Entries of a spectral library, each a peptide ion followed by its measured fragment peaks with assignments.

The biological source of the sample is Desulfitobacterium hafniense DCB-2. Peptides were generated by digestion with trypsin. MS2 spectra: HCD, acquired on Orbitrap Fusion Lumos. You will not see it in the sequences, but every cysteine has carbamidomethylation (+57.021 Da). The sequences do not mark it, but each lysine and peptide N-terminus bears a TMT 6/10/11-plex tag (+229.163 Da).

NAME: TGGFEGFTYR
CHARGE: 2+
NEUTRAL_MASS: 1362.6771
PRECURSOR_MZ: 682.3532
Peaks
116.072   12
120.082   42 "immonium F"
136.077   38 "immonium Y"
158.094   12 "y1-NH3"
175.121   57 "y1"
178.248   11
178.255   50
206.094   10
230.172   100 "tag ion"
237.125   15
321.159   17 "y2-NH3"
331.222   12 "b1"
338.186   11 "y2"
445.266   13 "b3"
517.287   38
564.341   15 "a4"
592.336   31 "b4"
643.326   34 "y5"
660.339   12
693.384   11 "a5"
721.378   36 "b5"
778.401   71 "b6"
845.516   12
846.521   17
847.522   27
897.474   38 "a7"
925.470   22 "b7"
998.524   12 "a8"
1008.508   15 "b8-H2O"
1026.518   22 "b8"
1033.482   40 "y9"
1134.529   20
1134.636   13
1205.568   50
1205.674   22
1206.569   65
1206.674   34
1208.576   39
1208.682   27
1209.576   41
//
Assignment confidence: 99%

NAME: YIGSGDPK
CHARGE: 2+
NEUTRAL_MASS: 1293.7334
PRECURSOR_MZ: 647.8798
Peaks
116.072   3
136.077   2 "immonium Y"
173.151   6
175.120   2
176.161   4
178.251   20
178.257   3
186.154   4
188.161   5
230.172   65 "tag ion"
230.179   3
315.205   3
318.148   3
318.216   3
330.272   2
331.221   3
365.242   19 "a1"
376.279   13 "y1"
393.237   35 "b1"
473.333   100 "y2"
478.327   5 "a2"
506.322   11 "b2"
534.401   2
563.344   5 "b3"
574.308   3
615.882   2
650.376   3 "b4"
716.383   2
724.424   2
750.440   4
789.435   6 "y6"
804.416   3 "b6-H2O"
822.426   55 "b6"
902.521   4 "y7"
937.489   2
955.162   2
1065.581   3
1119.612   2
1136.625   8
1139.633   5
//
Assignment confidence: 99%